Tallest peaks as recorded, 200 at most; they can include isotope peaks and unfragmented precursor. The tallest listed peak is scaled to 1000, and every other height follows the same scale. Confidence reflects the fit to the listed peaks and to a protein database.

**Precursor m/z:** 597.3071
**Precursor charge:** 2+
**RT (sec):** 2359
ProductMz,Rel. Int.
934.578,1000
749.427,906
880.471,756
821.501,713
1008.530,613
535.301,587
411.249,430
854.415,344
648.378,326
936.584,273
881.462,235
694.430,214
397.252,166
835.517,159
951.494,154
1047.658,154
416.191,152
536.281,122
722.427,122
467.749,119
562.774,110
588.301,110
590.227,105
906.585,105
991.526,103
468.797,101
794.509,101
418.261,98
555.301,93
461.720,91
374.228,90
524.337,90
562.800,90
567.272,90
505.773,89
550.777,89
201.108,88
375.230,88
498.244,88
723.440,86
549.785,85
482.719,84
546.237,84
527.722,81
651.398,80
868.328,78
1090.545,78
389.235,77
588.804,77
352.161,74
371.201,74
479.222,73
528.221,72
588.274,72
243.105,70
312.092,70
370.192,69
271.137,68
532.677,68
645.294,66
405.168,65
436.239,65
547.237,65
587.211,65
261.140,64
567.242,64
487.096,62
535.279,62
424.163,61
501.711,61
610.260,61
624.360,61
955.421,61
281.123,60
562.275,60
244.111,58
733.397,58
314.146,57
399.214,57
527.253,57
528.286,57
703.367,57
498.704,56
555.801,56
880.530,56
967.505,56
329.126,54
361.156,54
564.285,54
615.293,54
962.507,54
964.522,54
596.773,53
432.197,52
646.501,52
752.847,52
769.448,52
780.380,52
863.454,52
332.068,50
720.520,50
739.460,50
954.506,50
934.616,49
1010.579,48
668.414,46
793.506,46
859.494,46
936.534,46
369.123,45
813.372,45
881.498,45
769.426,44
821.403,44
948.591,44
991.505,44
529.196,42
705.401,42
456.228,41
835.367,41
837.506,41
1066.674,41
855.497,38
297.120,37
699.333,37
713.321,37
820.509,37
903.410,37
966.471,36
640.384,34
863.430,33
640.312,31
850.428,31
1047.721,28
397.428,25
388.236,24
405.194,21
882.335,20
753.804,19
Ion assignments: 388.236 (y3+ +NVR), 535.301 (y4+ +F), 648.378 (y5+ +I), 749.427 (y6+ +T), 880.471 (y7+ +M), 951.494 (y8+ +A), 1008.530 (y9+ +G), 243.105 (b3+ +NAG), 314.146 (b4+ +A), 546.237 (b6+ +MT), 371.201 (y3-NH3+), 863.454 (y7-NH3+), 467.749 (y8-NH3++), 991.505 (y9-NH3+), 297.120 (b4-NH3+), 903.410 (b9-NH3+), 588.301 (precursor-H2O++), 361.156 (int. GAMT), 588.804 (precursor-H2O++ isotope)
Rank 1: NAGAMTIFNVR, 0.99
Molecular formula: C51H84N16O15S
Calculated monoisotopic mass: 1192.6023 Da
Error: -2.2 ppm
Cleavages seen: 7 of 10
Protein: Multicopper oxidase PcoA (CCNA_01015, A0A0H3C598)
Neutral mass: 1192.600 Da
Peptide ends: one end was not made by the enzyme
Order not shown by the fragments: N1-A2, N9-R11

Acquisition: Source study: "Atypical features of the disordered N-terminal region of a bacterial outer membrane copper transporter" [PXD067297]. Sample: Caulobacter vibrioides NA1000. The digestion used trypsin. The experiment used timsTOF Pro as its mass spectrometer.